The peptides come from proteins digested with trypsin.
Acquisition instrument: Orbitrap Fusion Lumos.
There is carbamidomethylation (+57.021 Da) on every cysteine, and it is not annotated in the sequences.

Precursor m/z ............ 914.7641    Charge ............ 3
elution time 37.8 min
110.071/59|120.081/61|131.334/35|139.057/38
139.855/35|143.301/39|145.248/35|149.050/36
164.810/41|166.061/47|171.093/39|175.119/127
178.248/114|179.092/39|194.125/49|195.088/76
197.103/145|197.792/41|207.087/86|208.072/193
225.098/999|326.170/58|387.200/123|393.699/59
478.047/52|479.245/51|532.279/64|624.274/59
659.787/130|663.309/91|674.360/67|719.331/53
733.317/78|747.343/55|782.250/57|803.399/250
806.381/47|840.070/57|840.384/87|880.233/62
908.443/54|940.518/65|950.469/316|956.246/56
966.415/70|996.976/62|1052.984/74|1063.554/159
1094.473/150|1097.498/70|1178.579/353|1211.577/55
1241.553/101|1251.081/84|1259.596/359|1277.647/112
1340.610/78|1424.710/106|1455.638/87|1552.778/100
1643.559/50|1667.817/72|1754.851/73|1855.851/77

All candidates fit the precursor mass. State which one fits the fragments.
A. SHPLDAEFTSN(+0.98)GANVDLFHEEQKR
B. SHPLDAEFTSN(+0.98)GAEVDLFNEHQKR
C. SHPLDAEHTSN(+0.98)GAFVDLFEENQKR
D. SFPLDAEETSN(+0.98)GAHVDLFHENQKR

Option C.

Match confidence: 95%
Ions assigned:
m/z 110.071: immonium H
m/z 120.081: immonium F
m/z 175.119: y1
m/z 197.103: a2
m/z 207.087: b2-H2O
m/z 225.098: b2
m/z 326.170: int. PLD
m/z 532.279: y8++
m/z 624.274: b12++
m/z 659.787: b13++
m/z 663.309: int. PLDAEH
m/z 674.360: y5
m/z 733.317: b14++
m/z 803.399: y6
m/z 840.070: y22+++
m/z 950.469: y7
m/z 996.976: y17++
m/z 1052.984: y18-NH3++
m/z 1063.554: y8
m/z 1178.579: y9
m/z 1251.081: y22-NH3++
m/z 1259.596: y22++
m/z 1277.647: y10
m/z 1424.710: y11
m/z 1552.778: y13
m/z 1667.817: y14
m/z 1754.851: y15